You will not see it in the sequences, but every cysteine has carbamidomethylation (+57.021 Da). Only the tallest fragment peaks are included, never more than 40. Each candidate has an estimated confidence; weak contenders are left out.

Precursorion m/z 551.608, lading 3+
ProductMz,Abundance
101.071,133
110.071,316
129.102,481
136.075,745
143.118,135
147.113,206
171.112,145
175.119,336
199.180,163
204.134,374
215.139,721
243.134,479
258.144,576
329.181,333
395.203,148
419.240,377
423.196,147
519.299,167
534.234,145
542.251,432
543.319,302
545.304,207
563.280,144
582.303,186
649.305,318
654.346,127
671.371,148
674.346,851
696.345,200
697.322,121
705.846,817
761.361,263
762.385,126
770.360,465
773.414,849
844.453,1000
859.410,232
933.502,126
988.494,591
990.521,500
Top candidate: IEIGDHPEALTSAN(deam)GK
Conf.: 90%
Theoretical neutral mass: 1651.8053 Da
Measured neutral mass: 1651.802 Da
Order not shown by the fragments: G4-D5, E8-N14
Peaks accounted for:
110.071 → imm H
129.102 → y1-H2O
143.118 → internal IG-CO
147.113 → y1
171.112 → internal IG
204.134 → y2
215.139 → a2
243.134 → b2
423.196 → internal IGDH
563.280 → y11²⁺
649.305 → y13²⁺
705.846 → y14²⁺
761.361 → y15-H2O²⁺
762.385 → b7
770.360 → y15²⁺
988.494 → y10

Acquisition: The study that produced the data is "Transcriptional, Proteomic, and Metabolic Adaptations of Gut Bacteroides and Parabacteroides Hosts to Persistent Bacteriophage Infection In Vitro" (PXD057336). The digestion used trypsin. MS instrument: Orbitrap Exploris 480 | fragmentation: HCD.